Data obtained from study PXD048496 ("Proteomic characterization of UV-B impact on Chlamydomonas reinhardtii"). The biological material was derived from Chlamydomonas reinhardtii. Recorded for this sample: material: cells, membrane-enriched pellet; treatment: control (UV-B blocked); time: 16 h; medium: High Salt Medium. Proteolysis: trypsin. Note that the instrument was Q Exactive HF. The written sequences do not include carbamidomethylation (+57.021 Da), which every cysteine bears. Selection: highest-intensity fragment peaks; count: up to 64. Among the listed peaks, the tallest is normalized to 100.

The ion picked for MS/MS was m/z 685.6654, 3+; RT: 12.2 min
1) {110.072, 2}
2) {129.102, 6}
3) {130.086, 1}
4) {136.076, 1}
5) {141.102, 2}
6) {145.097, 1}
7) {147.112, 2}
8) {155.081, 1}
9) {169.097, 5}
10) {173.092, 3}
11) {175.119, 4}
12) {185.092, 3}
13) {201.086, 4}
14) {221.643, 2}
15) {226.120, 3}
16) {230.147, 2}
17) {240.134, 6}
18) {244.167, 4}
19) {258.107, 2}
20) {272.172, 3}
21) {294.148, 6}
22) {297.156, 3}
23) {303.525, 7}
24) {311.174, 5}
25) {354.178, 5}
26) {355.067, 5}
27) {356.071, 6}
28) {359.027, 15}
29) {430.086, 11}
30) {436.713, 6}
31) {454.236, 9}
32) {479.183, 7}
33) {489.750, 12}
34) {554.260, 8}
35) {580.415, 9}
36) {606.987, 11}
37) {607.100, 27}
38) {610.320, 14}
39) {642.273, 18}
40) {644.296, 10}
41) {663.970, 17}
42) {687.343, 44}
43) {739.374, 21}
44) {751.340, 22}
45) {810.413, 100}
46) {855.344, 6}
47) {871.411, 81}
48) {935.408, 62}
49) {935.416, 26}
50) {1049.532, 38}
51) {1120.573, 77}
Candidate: KGAGPQAEAPAAAPSGADVDM(+15.99)K
Est. probability: 0.99
PTMs: oxidation on M21 | Calculated mass: 2053.9739 Da | Share of listed intensity explained: 59% | Bond coverage: 10 of 21 | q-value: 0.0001 | Source protein: Ubiquitin carboxyl-terminal hydrolase (CHLRE_17g726050v5, A0A2K3CQM1) | Location: 369-390 | Protein's organism: Chlamydomonas reinhardtii | Residues whose order the peaks leave open: K1-G4, P5-E8, P14-S15, G16-D20
Peak annotations:
y1-H2O 129.102
y1-NH3 130.086
y1 147.112
int. GP 155.081
b2-NH3 169.097
int. AE-CO 173.092
int. PS 185.092
int. AE 201.086
int. PQ 226.120
b3-NH3 240.134
y2 294.148
b4-NH3 297.156
int. APAA 311.174
int. AGPQ 354.178
b10 2+ 454.236
b11 2+ 489.750
b8 739.374
y7 751.340
b9 810.413
y18 2+ 871.411
y9 935.416
b12 1049.532
b13 1120.573